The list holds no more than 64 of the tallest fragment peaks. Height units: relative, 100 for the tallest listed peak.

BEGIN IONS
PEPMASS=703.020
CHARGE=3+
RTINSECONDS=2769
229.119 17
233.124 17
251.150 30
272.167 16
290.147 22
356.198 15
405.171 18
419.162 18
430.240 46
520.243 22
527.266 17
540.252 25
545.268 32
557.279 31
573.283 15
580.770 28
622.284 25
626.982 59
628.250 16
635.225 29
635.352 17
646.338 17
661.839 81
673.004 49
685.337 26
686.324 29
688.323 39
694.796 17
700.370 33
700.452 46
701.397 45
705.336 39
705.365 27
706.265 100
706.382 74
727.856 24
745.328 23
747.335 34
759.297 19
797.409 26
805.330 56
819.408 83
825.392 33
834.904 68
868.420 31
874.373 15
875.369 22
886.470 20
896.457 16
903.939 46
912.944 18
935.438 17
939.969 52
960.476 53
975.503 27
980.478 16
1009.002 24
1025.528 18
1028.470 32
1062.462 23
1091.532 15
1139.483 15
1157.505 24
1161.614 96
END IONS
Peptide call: VEPITNMPLSSIHPDSVDR - probable, 90%
Calculated monoisotopic mass: 2106.0416 Da | Share of listed intensity explained: 18% | Bond coverage: 6 of 18 | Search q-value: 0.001
Marked peaks:
- 290.147: y(2) +DR
- 688.323: y(6)
- 825.392: y(7) +H
- 661.839: y(12)++
- 834.904: y(15)++ +TNM
- 939.969: y(17)++ +PI
- 626.982: y(17)+++
- 229.119: b(2) +VE

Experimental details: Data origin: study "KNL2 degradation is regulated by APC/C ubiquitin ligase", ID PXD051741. Sample species: Arabidopsis thaliana. The protein sample was treated with trypsin for digestion. Data acquired on maXis.